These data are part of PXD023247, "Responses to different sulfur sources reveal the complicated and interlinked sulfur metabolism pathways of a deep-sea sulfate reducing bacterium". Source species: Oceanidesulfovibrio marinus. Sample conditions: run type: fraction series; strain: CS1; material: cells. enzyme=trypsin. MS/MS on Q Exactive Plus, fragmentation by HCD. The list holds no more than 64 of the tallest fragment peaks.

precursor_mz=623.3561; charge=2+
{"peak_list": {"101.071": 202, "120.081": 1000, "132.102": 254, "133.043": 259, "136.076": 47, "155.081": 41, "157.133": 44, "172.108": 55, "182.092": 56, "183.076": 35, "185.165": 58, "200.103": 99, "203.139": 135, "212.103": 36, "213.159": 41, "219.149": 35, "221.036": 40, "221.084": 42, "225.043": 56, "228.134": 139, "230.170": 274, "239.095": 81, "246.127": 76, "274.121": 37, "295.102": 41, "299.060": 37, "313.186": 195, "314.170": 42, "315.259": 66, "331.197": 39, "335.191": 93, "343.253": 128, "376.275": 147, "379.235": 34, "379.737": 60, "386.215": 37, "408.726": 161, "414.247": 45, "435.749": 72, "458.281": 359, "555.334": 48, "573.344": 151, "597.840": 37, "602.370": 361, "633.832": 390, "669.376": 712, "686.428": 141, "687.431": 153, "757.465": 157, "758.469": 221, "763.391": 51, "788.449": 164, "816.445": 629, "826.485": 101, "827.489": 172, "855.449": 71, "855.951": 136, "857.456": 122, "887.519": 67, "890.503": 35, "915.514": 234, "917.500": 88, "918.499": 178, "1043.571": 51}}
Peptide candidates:
1. [TMT6plex]-IDPNFVQAL (0.99)
Mods: a TMT 6/10/11-plex tag on the N-terminus; Theoretical neutral mass: 1244.6968 Da; Explained intensity: 54%; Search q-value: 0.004; Species: Oceanidesulfovibrio marinus
Peak identities: 101.071 Q immonium | 120.081 F immonium | 132.102 y1 | 172.108 int QA-CO | 200.103 int QA | 203.139 y2 | 212.103 int PN | 228.134 int VQ | 230.170 tag ion | 313.186 y3-H2O | 314.170 y3-NH3 | 315.259 a1 | 331.197 y3 | 343.253 b1 | 458.281 b2 | 555.334 b3 | 669.376 b4 | 788.449 a5 | 816.445 b5 | 887.519 a6 | 915.514 b6 | 1043.571 b7